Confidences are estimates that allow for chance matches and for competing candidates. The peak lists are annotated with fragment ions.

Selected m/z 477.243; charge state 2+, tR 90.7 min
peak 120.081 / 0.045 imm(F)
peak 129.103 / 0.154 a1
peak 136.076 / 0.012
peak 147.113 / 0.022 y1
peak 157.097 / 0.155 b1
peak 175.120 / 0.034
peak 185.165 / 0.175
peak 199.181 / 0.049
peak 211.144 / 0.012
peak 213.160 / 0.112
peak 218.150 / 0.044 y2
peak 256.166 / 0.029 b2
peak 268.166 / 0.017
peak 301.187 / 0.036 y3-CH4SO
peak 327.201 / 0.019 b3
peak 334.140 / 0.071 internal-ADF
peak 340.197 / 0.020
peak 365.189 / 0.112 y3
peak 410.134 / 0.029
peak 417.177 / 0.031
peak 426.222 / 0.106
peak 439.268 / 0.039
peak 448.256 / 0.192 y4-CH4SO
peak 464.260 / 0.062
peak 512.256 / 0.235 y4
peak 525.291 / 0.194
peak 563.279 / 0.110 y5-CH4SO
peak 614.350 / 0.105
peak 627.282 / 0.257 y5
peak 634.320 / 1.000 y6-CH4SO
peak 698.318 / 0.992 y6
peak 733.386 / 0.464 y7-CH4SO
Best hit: [Carbamyl]-LVADFM[Oxidation]AK (prob. 90%)
Intensity explained: 80%
Bond coverage: 7 of 7
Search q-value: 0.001
Observed mass: 952.471 Da

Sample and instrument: In terms of species, the sample is from Homo sapiens. The sample: clinical group: ovarian cancer metastasis; extract: ECM enrichment, urea solubilization, trypsin digest. Peptides were generated by digestion with trypsin. Instrument = Q Exactive.